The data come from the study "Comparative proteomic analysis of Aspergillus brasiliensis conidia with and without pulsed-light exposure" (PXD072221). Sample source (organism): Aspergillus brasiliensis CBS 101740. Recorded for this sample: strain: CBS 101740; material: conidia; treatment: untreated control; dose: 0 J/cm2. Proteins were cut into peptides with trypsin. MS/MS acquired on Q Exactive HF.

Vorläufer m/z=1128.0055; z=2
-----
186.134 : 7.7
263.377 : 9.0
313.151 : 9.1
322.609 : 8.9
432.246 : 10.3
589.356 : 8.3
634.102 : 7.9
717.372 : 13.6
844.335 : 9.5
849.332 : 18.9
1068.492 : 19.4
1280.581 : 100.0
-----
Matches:
1) TGTATDEEGIPDGYMGLDVGEK	0.60
Precursor neutral mass: 2253.996 Da
Fragment annotation: b4-H2O (313.151) | y4 (432.246) | y7 (717.372) | b9-H2O (844.335) | y10 (1068.492) | y12 (1280.581)